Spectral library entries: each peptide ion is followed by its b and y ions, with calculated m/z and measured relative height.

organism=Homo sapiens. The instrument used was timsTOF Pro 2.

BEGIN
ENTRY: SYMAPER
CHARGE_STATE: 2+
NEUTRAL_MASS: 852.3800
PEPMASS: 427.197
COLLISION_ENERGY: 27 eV
Product m/z|Rel. Int.|assignment
251.103|79|b2
304.162|61|y2
382.143|31|b3
401.214|176|y3
472.251|421|y4
603.292|1000|y5
766.355|57|y6
END

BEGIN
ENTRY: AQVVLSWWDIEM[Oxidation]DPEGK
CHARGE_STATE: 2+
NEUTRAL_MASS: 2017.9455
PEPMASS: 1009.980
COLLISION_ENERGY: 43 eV
Product m/z|Rel. Int.|assignment
299.171|1000|b3
398.240|509|b4
430.230|818|y4
511.324|455|b5
598.356|582|b6
1049.446|563|y9
END

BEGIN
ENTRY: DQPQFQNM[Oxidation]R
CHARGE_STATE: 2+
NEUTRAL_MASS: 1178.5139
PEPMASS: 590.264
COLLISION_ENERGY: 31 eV
Product m/z|Rel. Int.|assignment
244.093|287|b2
436.197|372|y3
469.204|947|b4
564.256|266|y4
616.273|245|b5
711.324|1000|y5
839.383|606|y6
936.436|660|y7
END

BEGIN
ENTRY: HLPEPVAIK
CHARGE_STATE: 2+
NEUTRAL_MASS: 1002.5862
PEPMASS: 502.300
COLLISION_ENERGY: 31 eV
Product m/z|Rel. Int.|assignment
251.150|809|b2
260.197|409|y2
430.302|270|y4
477.246|417|b4
527.355|1000|y5
574.298|478|b5
656.398|313|y6
673.367|183|b6
744.404|478|b7
753.451|756|y7
857.488|252|b8
866.535|113|y8
END

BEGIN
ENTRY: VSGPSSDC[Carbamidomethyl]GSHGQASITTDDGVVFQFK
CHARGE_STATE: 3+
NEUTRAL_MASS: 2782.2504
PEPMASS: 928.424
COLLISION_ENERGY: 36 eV
Product m/z|Rel. Int.|assignment
294.181|944|y2
422.240|625|y3
428.214|694|b5
515.246|764|b6
569.308|500|y4
628.752|597|b13^2
628.812|583|y11^2
664.270|1000|b14^2
668.377|764|y5
707.786|708|b15^2
764.328|667|b16^2
767.445|708|y6
814.852|528|b17^2
824.466|167|y7
847.325|514|b9
922.889|514|b19^2
925.458|181|y17^2
939.493|306|y8
968.974|611|y18^2
1008.914|153|b21^2
1054.520|333|y9
1058.448|444|b22^2
1107.982|417|b23^2
1135.013|306|y21^2
1155.568|139|y10
1181.516|153|b24^2
1342.598|486|y26^2
END

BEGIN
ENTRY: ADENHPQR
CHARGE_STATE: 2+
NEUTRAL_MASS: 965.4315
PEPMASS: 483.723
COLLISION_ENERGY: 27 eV
Product m/z|Rel. Int.|assignment
303.178|553|y2
316.114|724|b3
400.230|1000|y3
537.289|526|y4
567.216|645|b5
651.332|145|y5
END

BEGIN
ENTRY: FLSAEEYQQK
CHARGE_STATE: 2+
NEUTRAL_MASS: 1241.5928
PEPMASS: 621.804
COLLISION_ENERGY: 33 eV
Product m/z|Rel. Int.|assignment
348.192|1000|b3
403.230|562|y3
566.293|958|y4
695.336|500|y5
824.378|542|y6
840.377|1000|b7
895.416|729|y7
982.448|479|y8
1095.532|208|y9
END

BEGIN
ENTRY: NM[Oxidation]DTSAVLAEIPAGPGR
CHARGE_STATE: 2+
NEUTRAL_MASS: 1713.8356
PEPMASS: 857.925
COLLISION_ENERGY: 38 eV
Product m/z|Rel. Int.|assignment
262.086|256|b2
329.193|88|y3
377.113|125|b3
386.215|264|y4
457.252|146|y5
478.160|220|b4
554.305|1000|y6
565.192|121|b5
636.229|271|b6
667.389|465|y7
735.298|238|b7
796.431|205|y8
848.382|227|b8
867.468|304|y9
919.419|125|b9
980.552|494|y10
1048.462|223|b10
1079.621|165|y11
1150.658|227|y12
1161.546|92|b11
1237.690|183|y13
1338.738|37|y14
1453.765|99|y15
END

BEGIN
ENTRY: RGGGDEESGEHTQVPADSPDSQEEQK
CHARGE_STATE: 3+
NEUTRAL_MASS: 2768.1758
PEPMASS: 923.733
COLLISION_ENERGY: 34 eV
Product m/z|Rel. Int.|assignment
606.747|145|b12^2
665.792|797|y12^2
670.777|565|b13^2
701.285|739|b7
720.311|1000|b14^2
748.347|522|y6
861.869|638|b17^2
863.374|609|y7
960.427|348|y8
1047.459|304|y9
END

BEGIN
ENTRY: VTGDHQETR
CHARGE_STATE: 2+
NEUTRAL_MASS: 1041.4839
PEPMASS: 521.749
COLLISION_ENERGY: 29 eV
Product m/z|Rel. Int.|assignment
405.209|442|y3
510.231|1000|b5
533.268|212|y4
767.332|461|b7
842.375|981|y7
END

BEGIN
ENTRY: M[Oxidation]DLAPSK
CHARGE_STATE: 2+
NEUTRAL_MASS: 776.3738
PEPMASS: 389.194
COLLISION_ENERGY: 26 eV
Product m/z|Rel. Int.|assignment
234.145|45|y2
263.070|337|b2
331.198|1000|y3
376.154|198|b3
402.235|490|y4
447.191|41|b4
515.319|230|y5
630.346|292|y6
END

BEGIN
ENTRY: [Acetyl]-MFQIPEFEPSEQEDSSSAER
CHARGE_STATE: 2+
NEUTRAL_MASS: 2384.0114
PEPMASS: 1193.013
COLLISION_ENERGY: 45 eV
Product m/z|Rel. Int.|assignment
321.127|487|b2
449.185|436|b3
549.263|128|y5
562.269|397|b4
751.322|1000|y7
788.365|551|b6
END